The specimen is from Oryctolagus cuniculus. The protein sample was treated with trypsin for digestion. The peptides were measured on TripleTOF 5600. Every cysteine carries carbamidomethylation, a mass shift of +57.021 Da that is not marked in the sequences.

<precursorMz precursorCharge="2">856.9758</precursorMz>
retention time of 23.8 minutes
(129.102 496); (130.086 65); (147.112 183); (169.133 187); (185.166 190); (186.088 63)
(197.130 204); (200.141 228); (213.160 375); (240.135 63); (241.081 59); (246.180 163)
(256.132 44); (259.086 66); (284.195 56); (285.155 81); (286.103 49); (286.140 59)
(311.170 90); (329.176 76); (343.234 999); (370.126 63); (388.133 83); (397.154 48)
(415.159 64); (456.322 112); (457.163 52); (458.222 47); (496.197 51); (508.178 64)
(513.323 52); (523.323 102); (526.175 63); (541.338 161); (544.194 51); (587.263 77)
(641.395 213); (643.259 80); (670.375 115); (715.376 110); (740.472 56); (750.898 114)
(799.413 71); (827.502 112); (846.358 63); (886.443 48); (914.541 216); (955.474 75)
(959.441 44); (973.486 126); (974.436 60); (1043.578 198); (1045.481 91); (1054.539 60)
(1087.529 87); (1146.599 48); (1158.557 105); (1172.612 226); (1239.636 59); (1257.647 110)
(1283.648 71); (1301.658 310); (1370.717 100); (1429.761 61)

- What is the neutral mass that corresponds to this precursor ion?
  The m/z less the proton mass (1.00728), all multiplied by 2, is 1711.937 Da.

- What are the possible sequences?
  VLAKEEESSVGQIPVK
Chance of being right: 0.99

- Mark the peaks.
  343.234,y3
129.102,y1-H2O
213.160,b2
1301.658,y12
200.141,AK internal
1172.612,y11
914.541,y9
641.395,y6
197.130,PV internal
1043.578,y10
185.166,a2
169.133,PV-CO internal
147.112,y1
246.180,y2
541.338,b5
973.486,b9
670.375,b6
750.898,y14^2+
827.502,y8
456.322,y4
1257.647,b12
715.376,y13^2+
523.323,b5-H2O
1370.717,b13
388.133,EEE internal
285.155,VGQ internal
955.474,b9-H2O
1283.648,y12-H2O
799.413,b7
130.086,y1-NH3
370.126,EEE-H2O internal
186.088,GQ internal
1429.761,y13
1054.539,b10-H2O
1239.636,b12-H2O
284.195,b3
740.472,y7
886.443,b8
458.222,AKEE internal

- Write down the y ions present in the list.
  y1, y2, y3, y4, y6, y7, y8, y9, y10, y11, y12, y13 and y14.

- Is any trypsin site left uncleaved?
  Count: 1. Location: after K4.

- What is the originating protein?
  Semen coagulum protein (SVP200, A0A7M1IL81), residues 551 to 566.